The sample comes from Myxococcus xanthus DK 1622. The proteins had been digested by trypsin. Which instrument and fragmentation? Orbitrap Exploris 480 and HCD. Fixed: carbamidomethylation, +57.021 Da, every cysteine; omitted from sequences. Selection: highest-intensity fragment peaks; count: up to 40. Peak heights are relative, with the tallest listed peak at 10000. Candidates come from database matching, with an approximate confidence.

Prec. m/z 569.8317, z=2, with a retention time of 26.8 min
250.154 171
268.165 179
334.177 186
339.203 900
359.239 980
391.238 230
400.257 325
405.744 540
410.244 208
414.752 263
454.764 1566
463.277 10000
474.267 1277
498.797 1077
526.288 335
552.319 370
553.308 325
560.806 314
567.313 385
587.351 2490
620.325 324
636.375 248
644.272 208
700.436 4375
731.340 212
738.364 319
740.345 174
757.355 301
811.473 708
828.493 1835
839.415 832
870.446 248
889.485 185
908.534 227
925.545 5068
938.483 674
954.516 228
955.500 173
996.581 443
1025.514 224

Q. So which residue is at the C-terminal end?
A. Arginine (R).

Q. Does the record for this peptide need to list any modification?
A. Nope.

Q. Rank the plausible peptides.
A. AAAPQLLDIAR
Certainty: 99%

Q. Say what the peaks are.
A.
339.203,PQL internal
359.239,y3
405.744,y7-H2O(2+)
414.752,y7(2+)
454.764,y8-NH3(2+)
463.277,y8(2+)
474.267,y4
498.797,y9(2+)
552.319,b6
567.313,PQLLD internal
587.351,y5
700.436,y6
811.473,y7-NH3
828.493,y7
925.545,y8
996.581,y9